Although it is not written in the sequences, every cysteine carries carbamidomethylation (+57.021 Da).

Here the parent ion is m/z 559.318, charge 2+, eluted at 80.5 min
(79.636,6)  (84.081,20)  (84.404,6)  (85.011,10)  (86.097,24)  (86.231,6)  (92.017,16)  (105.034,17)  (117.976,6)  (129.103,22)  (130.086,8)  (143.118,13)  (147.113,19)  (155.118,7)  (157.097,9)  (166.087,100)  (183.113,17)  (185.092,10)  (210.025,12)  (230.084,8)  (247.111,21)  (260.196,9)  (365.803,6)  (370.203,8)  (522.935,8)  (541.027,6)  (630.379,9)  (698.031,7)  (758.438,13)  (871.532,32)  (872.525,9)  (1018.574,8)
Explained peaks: {"147.113": "y1 +K", "260.196": "y2 +L", "630.379": "y5 +QEI", "758.438": "y6 +Q", "871.532": "y7 +L", "1018.574": "y8 +M[Oxidation]", "247.111": "b2 +VM[Oxidation]", "129.103": "y1-H2O", "130.086": "y1-NH3", "183.113": "b2-CH4SO", "84.081": "immonium K-NH3", "86.097": "immonium L/I"}
Sequence: VM[Oxidation]LQQEILK
Assignment confidence: secure, 99%
Other candidates: n/a
Mods: oxidation on M2
Theoretical neutral mass: 1116.6213 Da
Bond coverage: 6 of 8
Protein match: Uncharacterized protein (LtaPh_3032500, A0A640KPI4)
Protein positions: 203-211
Protein's organism: Leishmania tarentolae
Order not fixed by the main ion series: Q5-I7

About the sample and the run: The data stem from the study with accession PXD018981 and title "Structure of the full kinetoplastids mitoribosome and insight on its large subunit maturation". The study covers Leishmania tarentolae and Trypanosoma cruzi cruzi. The protease used was trypsin. Instrument for these spectra: Q Exactive.